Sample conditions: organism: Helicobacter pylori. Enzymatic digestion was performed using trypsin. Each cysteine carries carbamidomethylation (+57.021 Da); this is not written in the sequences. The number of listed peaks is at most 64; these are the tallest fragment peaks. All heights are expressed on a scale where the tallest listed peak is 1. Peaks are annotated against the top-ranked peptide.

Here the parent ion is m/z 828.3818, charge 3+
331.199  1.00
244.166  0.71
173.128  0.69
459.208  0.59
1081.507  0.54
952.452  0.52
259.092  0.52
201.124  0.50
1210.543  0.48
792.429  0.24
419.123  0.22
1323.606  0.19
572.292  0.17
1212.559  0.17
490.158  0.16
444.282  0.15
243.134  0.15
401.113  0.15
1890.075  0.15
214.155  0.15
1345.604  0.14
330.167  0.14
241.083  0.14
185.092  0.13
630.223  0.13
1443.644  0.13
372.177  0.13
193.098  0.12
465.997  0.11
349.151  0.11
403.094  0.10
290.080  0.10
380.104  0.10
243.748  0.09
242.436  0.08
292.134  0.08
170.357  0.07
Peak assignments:
244.17	y2 +PK
331.20	y3 +S
444.28	y4 +I
792.43	y7 +GYQ
952.45	y8 +C
1081.51	y9 +E
1210.54	y10 +E
201.12	b2 +SL
330.17	b3 +E
459.21	b4 +E
572.29	b5 +I
173.13	a2
185.09	int SP
241.08	int EE-H2O
243.13	int LE
259.09	int EE
290.08	int CE
349.15	int GYQ
372.18	int LEE
401.11	int CEE-H2O
419.12	int CEE
490.16	int CEEA
Top hit: SLEEIVCEEALEECGYQISPK
Confidence: high
Modifications: only the fixed ones
Elemental formula: C105H167N25O40S2
Calculated monoisotopic mass: 2482.1244 Da
Mass error: -0.3 ppm
Cleavages seen: 11 of 20
Precursor neutral mass: 2482.124 Da
Order not fixed by the main ion series: S1-L2, V6-L11, G15-Q17, P20-K21